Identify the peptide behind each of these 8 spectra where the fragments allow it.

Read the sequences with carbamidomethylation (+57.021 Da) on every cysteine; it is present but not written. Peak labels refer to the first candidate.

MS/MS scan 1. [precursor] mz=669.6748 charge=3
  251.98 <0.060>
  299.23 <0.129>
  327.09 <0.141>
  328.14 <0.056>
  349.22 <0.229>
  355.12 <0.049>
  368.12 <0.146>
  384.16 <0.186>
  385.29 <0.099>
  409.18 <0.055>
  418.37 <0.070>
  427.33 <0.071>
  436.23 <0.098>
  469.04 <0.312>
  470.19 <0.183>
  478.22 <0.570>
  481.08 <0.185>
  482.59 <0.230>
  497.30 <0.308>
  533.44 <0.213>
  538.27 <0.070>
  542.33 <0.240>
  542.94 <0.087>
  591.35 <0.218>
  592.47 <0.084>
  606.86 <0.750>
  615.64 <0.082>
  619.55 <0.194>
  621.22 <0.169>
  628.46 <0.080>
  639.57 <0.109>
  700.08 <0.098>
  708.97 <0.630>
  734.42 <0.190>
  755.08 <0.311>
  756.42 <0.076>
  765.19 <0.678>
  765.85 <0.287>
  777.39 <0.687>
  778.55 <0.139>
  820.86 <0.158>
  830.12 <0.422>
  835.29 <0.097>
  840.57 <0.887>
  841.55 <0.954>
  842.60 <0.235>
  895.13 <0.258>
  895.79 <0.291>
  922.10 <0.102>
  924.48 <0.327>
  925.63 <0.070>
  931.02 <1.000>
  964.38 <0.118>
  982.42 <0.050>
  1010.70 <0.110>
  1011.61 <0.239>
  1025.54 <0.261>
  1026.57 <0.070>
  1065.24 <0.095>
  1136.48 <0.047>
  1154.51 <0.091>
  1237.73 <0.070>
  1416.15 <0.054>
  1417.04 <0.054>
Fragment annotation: 349.22 is y3, 368.12 is b3, 427.33 is b8(2+), 478.22 is y4, 533.44 is b10-H2O(2+), 538.27 is b5, 542.33 is b10(2+), 591.35 is y5, 592.47 is y5 M+1, 606.86 is b11-H2O(2+), 619.55 is y11-H2O(2+), 628.46 is y11(2+), 700.08 is b13-H2O(2+), 708.97 is b13(2+), 734.42 is b7-H2O, 755.08 is y14-H2O(2+), 756.42 is b14-H2O(2+), 765.19 is b14(2+), 777.39 is y7, 778.55 is y7 M+1, 820.86 is y15(2+) or b15-H2O(2+), 830.12 is b15(2+), 895.79 is b16(2+), 922.10 is b17-H2O(2+), 924.48 is y8, 925.63 is y8 M+1, 931.02 is b17(2+), 982.42 is b9, 1025.54 is y9, 1026.57 is y9 M+1, 1136.48 is y10-H2O, 1154.51 is y10
Proposed peptide: (+26.02)-VNQIGTLTETFDAIEMAK
Conf.: 75%
Could also be: none close

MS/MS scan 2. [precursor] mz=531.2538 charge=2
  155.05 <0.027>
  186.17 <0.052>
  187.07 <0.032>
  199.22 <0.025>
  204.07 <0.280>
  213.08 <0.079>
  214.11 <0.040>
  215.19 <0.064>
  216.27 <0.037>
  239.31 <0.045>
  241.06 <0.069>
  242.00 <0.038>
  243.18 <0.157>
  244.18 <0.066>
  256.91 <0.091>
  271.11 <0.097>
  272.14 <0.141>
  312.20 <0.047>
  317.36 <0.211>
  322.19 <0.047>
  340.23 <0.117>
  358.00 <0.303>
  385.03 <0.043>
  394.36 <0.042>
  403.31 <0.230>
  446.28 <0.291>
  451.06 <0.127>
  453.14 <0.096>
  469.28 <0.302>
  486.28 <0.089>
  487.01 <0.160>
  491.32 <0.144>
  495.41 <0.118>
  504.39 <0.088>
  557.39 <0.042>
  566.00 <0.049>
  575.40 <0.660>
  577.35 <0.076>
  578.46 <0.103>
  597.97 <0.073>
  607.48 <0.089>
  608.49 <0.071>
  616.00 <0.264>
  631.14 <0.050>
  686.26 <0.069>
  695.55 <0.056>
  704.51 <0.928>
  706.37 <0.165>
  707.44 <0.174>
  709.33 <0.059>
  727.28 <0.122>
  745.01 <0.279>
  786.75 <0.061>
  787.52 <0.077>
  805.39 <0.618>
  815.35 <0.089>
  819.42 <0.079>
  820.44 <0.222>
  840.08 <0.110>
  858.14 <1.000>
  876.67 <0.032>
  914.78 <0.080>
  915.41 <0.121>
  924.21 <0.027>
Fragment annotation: 186.17 is y2-H2O, 204.07 is y2, 256.91 is b2, 317.36 is y3, 340.23 is b3-H2O, 358.00 is b3, 403.31 is y7(2+), 446.28 is y4, 469.28 is b4-H2O, 487.01 is b4, 557.39 is y5-H2O, 575.40 is y5, 686.26 is y6-H2O, 704.51 is y6, 727.28 is b6-H2O, 805.39 is y7, 858.14 is b7, 915.41 is b8
Proposed peptide: (+27.99)-DLTEEELGK
Conf.: 90%
Could also be: none close

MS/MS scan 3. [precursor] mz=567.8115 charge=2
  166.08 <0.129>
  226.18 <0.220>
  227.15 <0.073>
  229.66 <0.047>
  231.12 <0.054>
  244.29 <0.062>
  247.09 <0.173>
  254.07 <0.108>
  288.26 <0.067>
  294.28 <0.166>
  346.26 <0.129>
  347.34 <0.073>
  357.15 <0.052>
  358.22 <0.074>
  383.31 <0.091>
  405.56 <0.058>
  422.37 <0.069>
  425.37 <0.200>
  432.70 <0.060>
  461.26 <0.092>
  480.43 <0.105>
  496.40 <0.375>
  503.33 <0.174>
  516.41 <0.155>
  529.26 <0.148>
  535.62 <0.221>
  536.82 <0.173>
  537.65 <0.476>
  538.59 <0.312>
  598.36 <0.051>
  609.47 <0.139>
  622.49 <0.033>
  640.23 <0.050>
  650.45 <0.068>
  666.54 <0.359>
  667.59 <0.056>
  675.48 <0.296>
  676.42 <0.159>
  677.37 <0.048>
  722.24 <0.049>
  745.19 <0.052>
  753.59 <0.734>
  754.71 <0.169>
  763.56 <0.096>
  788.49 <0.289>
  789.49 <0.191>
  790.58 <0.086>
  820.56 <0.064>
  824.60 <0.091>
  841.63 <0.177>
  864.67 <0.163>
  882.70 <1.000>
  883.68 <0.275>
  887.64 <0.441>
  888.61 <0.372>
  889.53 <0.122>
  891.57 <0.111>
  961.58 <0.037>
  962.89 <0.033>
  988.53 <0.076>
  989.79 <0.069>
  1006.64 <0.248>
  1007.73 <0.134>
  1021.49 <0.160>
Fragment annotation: 226.18 is b2-H2O, 244.29 is b2, 294.28 is y2, 537.65 is y4, 598.36 is b5, 650.45 is y5, 763.56 is y6, 824.60 is b7-NH3, 841.63 is b7, 891.57 is y7, 1006.64 is y8, 1007.73 is y8 M+1
Proposed peptide: KN(+0.98)QLINEFK
Conf.: 98%
Could also be: none close

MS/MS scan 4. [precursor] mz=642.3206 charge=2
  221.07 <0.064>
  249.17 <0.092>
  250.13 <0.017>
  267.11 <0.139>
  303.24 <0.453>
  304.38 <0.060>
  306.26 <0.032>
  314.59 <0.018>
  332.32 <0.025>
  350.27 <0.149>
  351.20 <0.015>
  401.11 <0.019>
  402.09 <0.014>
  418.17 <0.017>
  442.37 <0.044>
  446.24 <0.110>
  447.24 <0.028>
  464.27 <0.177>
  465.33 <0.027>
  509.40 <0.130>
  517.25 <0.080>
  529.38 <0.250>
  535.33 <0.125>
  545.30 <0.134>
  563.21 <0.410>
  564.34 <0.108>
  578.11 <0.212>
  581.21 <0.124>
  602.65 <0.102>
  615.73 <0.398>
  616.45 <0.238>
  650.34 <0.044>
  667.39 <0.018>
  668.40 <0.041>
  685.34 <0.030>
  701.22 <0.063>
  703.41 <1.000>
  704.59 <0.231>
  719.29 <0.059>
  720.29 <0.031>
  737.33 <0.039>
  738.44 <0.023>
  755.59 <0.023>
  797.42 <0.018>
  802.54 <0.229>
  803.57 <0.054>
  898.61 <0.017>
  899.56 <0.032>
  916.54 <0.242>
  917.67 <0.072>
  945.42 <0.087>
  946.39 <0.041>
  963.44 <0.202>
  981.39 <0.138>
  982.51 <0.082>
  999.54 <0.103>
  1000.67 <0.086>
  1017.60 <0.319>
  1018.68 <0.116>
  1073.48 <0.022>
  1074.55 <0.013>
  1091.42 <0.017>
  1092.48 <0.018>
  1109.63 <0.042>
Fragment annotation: 249.17 is b2-H2O, 267.11 is b2, 303.24 is y2, 350.27 is b3-H2O, 464.27 is b4-H2O, 509.40 is y9(2+), 529.38 is y4, 563.21 is b5-H2O, 564.34 is b5-H2O M+1, 578.11 is y10(2+), 581.21 is b5, 616.45 is y5, 650.34 is b6-H2O, 668.40 is b6, 685.34 is y6-H2O, 703.41 is y6, 704.59 is y6 M+1, 737.33 is b7-H2O, 802.54 is y7, 803.57 is y7 M+1, 899.56 is y8-NH3, 916.54 is y8, 917.67 is y8 M+1, 963.44 is b9-H2O, 981.39 is b9, 982.51 is b9 M+1, 999.54 is y9-H2O, 1017.60 is y9, 1018.68 is y9 M+1, 1109.63 is b10
Proposed peptide: EHTNVSSPQ(+0.98)KR
Conf.: 98%
Could also be: none close

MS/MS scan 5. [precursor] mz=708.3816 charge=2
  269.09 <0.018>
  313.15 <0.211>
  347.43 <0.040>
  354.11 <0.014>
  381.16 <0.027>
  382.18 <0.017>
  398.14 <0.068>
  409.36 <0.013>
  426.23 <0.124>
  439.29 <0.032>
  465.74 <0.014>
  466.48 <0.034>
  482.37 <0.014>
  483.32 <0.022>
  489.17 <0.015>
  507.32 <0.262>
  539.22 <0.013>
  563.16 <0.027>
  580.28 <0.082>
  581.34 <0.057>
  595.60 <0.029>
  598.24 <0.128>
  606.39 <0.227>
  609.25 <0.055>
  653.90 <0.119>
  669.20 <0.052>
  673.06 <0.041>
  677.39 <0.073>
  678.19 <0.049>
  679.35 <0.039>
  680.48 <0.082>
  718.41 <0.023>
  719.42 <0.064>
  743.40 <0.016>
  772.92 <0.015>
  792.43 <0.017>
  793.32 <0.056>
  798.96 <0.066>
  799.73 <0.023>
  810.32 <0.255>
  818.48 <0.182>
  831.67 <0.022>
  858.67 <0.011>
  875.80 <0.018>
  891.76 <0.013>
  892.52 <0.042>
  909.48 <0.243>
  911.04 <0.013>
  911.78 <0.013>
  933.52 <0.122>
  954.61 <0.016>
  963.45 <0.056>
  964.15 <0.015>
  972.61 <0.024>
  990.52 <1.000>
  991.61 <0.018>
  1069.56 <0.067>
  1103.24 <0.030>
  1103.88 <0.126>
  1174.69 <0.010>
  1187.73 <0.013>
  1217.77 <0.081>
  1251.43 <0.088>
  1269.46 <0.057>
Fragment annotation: 313.15 is b3, 347.43 is y3, 426.23 is b4, 483.32 is b5, 507.32 is y4, 580.28 is b6-H2O, 598.24 is b6, 606.39 is y5, 609.25 is y11(2+), 719.42 is y6, 792.43 is b8-H2O, 793.32 is b8-NH3, 810.32 is b8, 818.48 is y7, 892.52 is b9-NH3, 909.48 is b9, 933.52 is y8, 972.61 is y9-H2O, 990.52 is y9, 991.61 is y9 M+1, 1069.56 is b10, 1217.77 is y11
Proposed peptide: (+26.02)-TANIGDVIVCTVK
Conf.: 85%
Could also be: none close

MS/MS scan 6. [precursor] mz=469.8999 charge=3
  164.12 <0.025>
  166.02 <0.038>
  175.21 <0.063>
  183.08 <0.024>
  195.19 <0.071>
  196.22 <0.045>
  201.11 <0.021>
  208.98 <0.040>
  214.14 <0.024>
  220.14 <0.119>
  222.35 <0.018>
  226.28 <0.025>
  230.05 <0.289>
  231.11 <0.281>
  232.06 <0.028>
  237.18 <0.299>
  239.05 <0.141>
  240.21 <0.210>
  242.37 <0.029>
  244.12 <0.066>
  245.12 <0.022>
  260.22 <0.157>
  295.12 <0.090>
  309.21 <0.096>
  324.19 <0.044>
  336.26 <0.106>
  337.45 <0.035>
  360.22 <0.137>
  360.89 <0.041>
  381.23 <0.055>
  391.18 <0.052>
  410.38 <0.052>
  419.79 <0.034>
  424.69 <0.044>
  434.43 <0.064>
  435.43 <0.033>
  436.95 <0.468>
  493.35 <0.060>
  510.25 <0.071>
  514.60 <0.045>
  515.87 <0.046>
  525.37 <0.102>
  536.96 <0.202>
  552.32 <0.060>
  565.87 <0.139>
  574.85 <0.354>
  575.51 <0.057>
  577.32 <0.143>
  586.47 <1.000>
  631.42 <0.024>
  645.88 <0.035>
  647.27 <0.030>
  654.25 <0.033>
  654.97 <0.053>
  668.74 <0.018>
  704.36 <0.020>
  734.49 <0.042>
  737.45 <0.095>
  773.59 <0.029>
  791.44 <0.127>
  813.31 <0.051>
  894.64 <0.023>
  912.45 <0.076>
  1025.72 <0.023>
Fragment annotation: 237.18 is b2, 260.22 is y2, 309.21 is b6(2+), 336.26 is b3, 381.23 is b8(2+), 436.95 is y12(3+) or b9-H2O(2+), 493.35 is y9(2+), 510.25 is b10(2+), 536.96 is y10(2+), 565.87 is b11-H2O(2+), 574.85 is b11(2+), 577.32 is y11-H2O(2+), 586.47 is y11(2+), 631.42 is b12(2+), 647.27 is y5, 654.97 is y12(2+), 734.49 is y6, 791.44 is y7
Proposed peptide: VHVSGHGSQ(+0.98)EELK
Conf.: 95%
Could also be: none close

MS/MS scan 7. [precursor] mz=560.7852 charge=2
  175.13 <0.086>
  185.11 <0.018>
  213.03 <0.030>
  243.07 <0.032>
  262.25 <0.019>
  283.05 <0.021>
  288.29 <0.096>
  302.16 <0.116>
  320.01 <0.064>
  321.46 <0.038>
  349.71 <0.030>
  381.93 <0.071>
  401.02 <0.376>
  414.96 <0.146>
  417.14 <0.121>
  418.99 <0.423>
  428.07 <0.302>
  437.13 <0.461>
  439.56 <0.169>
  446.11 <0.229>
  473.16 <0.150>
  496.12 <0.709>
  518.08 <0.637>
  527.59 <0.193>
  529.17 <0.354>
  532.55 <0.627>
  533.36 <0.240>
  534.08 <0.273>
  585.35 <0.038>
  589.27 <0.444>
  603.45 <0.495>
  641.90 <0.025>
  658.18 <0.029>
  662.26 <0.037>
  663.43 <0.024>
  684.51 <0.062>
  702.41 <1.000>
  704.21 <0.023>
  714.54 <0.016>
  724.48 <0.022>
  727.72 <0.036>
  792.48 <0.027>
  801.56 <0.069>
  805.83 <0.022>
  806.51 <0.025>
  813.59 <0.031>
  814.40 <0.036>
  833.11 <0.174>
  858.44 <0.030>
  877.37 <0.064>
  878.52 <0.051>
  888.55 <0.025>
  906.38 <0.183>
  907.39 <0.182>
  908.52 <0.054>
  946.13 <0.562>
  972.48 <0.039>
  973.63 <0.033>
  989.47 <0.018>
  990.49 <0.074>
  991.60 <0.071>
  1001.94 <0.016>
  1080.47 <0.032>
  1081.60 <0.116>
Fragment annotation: 175.13 is y1, 288.29 is y2, 302.16 is b3-H2O or y5(2+), 320.01 is b3, 401.02 is b4-H2O or y7(2+), 417.14 is y3, 418.99 is b4, 518.08 is b5, 589.27 is b6, 603.45 is y5, 702.41 is y6, 704.21 is b7, 833.11 is b8, 888.55 is y8, 946.13 is b9
Proposed peptide: (+27.99)-GFSVVADEIR
Conf.: 90%
Could also be: none close

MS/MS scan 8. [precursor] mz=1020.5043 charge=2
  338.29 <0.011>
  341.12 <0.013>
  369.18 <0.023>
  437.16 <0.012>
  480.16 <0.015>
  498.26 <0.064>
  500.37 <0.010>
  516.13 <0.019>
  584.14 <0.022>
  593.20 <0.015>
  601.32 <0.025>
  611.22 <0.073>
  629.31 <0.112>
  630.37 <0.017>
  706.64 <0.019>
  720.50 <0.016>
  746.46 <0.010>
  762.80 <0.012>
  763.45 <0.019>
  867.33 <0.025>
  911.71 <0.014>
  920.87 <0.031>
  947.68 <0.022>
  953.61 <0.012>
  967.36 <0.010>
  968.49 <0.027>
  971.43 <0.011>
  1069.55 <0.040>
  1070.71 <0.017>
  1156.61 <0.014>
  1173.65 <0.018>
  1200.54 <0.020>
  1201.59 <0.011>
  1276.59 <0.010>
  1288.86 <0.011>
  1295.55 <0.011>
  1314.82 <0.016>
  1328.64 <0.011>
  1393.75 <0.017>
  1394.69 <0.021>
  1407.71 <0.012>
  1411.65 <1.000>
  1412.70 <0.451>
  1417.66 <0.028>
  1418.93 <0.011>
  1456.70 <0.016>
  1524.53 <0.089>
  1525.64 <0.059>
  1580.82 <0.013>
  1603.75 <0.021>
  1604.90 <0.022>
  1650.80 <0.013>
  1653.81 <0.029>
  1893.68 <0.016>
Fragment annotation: 369.18 is b4-H2O, 498.26 is b5-H2O, 601.32 is a6, 611.22 is b6-H2O, 629.31 is b6, 630.37 is b6 M+1, 867.33 is y7, 968.49 is y8, 971.43 is b9, 1069.55 is y9, 1070.71 is y9 M+1, 1394.69 is y12-NH3, 1411.65 is y12, 1412.70 is y12 M+1, 1524.53 is y13, 1525.64 is y13 M+1, 1653.81 is y14
Proposed peptide: ESGLEIPNMTTFMQ(+0.98)SLIK
Conf.: 95%
Could also be: none close

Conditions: Origin (species): Bacillus subtilis subsp. subtilis str. 168. The study looks for new ribosome rescue factors in Bacillus subtilis and identifies YlmH as a ribosome-associated quality control factor. Proteomics of anti-FLAG pull-downs (YlmH-FLAG, other tagged proteins and an untagged control) confirmed that YlmH co-purifies with 50S ribosomal subunit proteins. The enzyme used for digestion was trypsin. Instrument | Q Exactive Plus. Low-resolution MS/MS; allow 0.5 m/z on fragment masses.